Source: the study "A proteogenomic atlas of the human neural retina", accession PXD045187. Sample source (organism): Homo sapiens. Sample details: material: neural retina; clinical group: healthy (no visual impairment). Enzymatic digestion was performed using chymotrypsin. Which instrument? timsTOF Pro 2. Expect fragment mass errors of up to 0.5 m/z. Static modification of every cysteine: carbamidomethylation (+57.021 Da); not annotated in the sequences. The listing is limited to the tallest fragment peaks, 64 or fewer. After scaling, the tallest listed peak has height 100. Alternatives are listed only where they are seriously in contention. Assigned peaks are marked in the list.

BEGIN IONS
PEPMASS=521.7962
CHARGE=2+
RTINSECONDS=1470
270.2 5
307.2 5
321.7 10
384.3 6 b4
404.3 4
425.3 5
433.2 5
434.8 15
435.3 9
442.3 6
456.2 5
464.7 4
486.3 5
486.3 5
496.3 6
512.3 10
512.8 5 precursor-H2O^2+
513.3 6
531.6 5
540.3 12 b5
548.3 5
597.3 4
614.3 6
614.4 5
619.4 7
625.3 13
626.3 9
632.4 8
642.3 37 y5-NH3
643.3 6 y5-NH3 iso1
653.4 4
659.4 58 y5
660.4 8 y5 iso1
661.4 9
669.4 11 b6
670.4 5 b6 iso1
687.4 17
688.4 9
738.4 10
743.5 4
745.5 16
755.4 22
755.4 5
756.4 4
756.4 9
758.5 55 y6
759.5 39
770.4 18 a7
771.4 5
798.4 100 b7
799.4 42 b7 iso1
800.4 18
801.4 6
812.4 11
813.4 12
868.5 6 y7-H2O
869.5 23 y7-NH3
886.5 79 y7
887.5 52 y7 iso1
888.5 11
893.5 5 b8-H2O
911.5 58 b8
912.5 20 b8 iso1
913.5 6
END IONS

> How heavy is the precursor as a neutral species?
Mass (neutral) 1041.578 Da, computed as (m/z − 1.00728) × 2.

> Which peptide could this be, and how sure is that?
GVQVREELL, very strong, 99%

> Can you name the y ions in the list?
y5, y6 and y7.

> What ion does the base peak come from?
m/z 798.4, ion b7, the first 7 residues (GVQVREE), charge 1+.